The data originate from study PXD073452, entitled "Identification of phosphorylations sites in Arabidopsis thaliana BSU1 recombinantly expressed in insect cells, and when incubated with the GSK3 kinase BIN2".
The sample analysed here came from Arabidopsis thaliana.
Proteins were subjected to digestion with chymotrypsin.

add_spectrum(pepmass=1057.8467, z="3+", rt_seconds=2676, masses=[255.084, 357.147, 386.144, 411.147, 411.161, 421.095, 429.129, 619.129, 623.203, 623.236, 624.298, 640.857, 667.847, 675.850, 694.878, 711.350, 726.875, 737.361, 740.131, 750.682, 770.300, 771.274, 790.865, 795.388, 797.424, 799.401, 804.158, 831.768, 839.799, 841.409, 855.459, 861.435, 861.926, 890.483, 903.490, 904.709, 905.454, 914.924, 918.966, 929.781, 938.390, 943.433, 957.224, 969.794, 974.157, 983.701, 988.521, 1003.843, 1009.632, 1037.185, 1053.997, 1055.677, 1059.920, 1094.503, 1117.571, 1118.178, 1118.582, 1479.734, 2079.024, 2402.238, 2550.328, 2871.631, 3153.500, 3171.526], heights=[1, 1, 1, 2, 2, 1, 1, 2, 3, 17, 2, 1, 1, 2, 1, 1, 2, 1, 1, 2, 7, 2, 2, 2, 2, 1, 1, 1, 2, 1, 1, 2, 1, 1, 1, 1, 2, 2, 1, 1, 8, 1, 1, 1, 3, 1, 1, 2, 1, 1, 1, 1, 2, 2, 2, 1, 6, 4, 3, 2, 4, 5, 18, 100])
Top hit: C(cam)VHGGIGRAVTIEEIENIERPAFPDTGSM(ox)
Certainty: 0.90
Modifications: carbamidomethylation on C1 and oxidation on M29
Mass error: +1.8 ppm
Bonds covered: 9 of 28
Measured neutral mass: 3170.518 Da
Assigned peaks:
| m/z | ion |
|---|---|
| 411.161 | y4 |
| 623.236 | y6 |
| 624.298 | b6 |
| 675.850 | b13^2 |
| 770.300 | y7 |
| 861.435 | b16^2 |
| 938.390 | y9 |
| 1094.503 | y10 |
| 1117.571 | b20^2 |
| 1479.734 | b14 |
| 2402.238 | b22 |
| 3171.526 | precursor |